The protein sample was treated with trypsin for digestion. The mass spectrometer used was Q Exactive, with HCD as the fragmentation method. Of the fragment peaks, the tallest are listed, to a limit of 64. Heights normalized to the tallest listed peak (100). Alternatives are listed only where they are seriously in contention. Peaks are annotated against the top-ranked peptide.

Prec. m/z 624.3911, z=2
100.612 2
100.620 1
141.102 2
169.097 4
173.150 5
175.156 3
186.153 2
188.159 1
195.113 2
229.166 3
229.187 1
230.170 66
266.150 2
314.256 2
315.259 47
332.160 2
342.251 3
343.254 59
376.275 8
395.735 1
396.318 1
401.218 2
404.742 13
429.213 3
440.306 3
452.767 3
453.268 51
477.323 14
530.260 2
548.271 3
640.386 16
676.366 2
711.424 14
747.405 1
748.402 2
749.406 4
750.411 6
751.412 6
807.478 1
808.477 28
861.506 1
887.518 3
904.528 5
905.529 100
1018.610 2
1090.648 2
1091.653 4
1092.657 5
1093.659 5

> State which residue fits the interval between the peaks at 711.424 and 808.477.
The peaks are 97.053 apart, matching proline (P) with residue mass 97.053.

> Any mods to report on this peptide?
Yes, it bears a TMT 6/10/11-plex tag on the N-terminus and a TMT 6/10/11-plex tag on K7.

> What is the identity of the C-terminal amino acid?
Lysine (K).

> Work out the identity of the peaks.
mz,ion
376.275,y_1
477.323,y_2
640.386,y_3
711.424,y_4
808.477,y_5
404.742,y_5^2
905.529,y_6
453.268,y_6^2
343.254,b_1
440.306,b_2
395.735,y_5-H2O^2
887.518,y_6-H2O
315.259,a_1
141.102,PA-CO internal
169.097,PA internal
195.113,PP internal
266.150,PPA internal
332.160,PAY internal
429.213,PPAY internal
530.260,PPAYT internal
230.170,cleaved tag

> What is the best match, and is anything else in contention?
(+229.16)-IPPAYTK(+229.16) (prob. 0.99)